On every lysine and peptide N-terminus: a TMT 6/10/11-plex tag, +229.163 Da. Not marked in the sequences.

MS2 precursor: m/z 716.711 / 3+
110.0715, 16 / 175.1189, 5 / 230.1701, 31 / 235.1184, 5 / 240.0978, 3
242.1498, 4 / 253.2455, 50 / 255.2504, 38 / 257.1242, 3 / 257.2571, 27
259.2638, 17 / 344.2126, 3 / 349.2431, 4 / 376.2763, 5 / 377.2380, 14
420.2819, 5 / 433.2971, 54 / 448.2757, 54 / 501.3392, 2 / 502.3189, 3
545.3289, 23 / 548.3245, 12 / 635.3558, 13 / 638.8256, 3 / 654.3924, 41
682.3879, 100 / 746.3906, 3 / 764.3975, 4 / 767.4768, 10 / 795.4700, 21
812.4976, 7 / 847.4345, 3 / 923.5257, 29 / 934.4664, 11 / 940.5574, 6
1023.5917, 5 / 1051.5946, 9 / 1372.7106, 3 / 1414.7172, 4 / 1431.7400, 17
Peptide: FAPHIQQVSM[+15.9949]ESN[+0.9840]GK
Probability: 99%
Modified residues: oxidation on M10 and deamidation on N13; Theoretical neutral mass: 2147.1087 Da; Cleavages seen: 12 of 14; From protein: Glucose-6-phosphate isomerase (KIW84_011990, A0A9D5BGD5); Location: 360-374; Organism: Pisum sativum; Precursor neutral mass: 2147.111 Da; Residues whose order the peaks leave open: V8-M10
Ion assignments: 376.2763 (y1); 433.2971 (y2); 548.3245 (y3); 635.3558 (y4); 764.3975 (y5); 377.2380 (b1); 448.2757 (b2); 545.3289 (b3); 682.3879 (b4); 795.4700 (b5); 923.5257 (b6); 1051.5946 (b7); 746.3906 (y5-18); 847.4345 (y6-64); 934.4664 (y7-64); 349.2431 (a1); 420.2819 (a2); 654.3924 (a4); 767.4768 (a5); 1023.5917 (a7); 235.1184 (int. PH); 242.1498 (int. IQ); 257.1242 (int. QQ); 110.0715 (imm. H); 230.1701 (whole tag)

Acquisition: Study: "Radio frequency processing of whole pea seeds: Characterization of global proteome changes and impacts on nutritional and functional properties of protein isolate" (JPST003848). This one is from Lathyrus oleraceus subsp. oleraceus. Protease used: trypsin. Note that the instrument was Q Exactive.